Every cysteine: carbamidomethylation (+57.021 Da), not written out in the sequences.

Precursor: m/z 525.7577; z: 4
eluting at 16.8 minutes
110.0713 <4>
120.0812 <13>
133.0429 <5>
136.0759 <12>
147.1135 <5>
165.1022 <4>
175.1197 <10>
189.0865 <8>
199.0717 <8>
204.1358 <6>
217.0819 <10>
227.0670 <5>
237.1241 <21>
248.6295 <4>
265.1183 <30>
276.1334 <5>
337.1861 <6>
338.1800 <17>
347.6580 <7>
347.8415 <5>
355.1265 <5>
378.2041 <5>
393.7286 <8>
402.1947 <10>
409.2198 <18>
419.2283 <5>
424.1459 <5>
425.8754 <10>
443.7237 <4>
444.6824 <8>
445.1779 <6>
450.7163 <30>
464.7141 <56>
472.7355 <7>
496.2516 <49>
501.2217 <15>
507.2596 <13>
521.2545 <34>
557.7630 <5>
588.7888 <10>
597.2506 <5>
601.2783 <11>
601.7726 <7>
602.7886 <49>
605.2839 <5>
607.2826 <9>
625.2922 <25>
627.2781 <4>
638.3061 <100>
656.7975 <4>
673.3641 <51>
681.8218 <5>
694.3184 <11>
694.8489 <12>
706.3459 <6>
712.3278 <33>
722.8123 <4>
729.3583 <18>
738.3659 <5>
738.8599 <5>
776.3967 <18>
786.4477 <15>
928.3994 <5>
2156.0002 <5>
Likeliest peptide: [Carbamyl]-RHEMPPHIYAISESAYR
Reliability: favoured
Explained peaks:
110.0713 <4> <imm H>
120.0812 <13> <?>
133.0429 <5> <?>
136.0759 <12> <imm Y>
147.1135 <5> <?>
165.1022 <4> <?>
175.1197 <10> <y1>
189.0865 <8> <SE-CO internal>
199.0717 <8> <SE-H2O internal>
204.1358 <6> <?>
217.0819 <10> <SE internal>
227.0670 <5> <?>
237.1241 <21> <?>
248.6295 <4> <y4^2+>
265.1183 <30> <?>
276.1334 <5> <?>
337.1861 <6> <?>
338.1800 <17> <y2>
347.6580 <7> <b5^2+>
347.8415 <5> <b8^3+>
355.1265 <5> <?>
378.2041 <5> <?>
393.7286 <8> <?>
402.1947 <10> <b9^3+>
409.2198 <18> <y3>
419.2283 <5> <?>
424.1459 <5> <?>
425.8754 <10> <b10^3+>
443.7237 <4> <?>
444.6824 <8> <?>
445.1779 <6> <?>
450.7163 <30> <?>
464.7141 <56> <b7^2+>
472.7355 <7> <?>
496.2516 <49> <y4>
501.2217 <15> <?>
507.2596 <13> <?>
521.2545 <34> <b8^2+>
557.7630 <5> <?>
588.7888 <10> <?>
597.2506 <5> <b4>
601.2783 <11> <?>
601.7726 <7> <?>
602.7886 <49> <b9^2+>
605.2839 <5> <?>
607.2826 <9> <y5-H2O>
625.2922 <25> <y5>
627.2781 <4> <?>
638.3061 <100> <b10^2+>
656.7975 <4> <?>
673.3641 <51> <?>
681.8218 <5> <?>
694.3184 <11> <?>
694.8489 <12> <b11^2+>
706.3459 <6> <?>
712.3278 <33> <y6>
722.8123 <4> <?>
729.3583 <18> <b12-H2O^2+>
738.3659 <5> <b12^2+>
738.8599 <5> <?>
776.3967 <18> <?>
786.4477 <15> <?>
928.3994 <5> <?>
2156.0002 <5> <?>

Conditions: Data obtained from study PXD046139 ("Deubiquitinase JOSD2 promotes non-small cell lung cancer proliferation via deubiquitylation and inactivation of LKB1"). The origin of the sample is Homo sapiens. Conditions of this sample: material: cell lysate affinity pull-down. Peptides were produced with trypsin as the protease. MS instrument: Q Exactive Plus | fragmentation: HCD.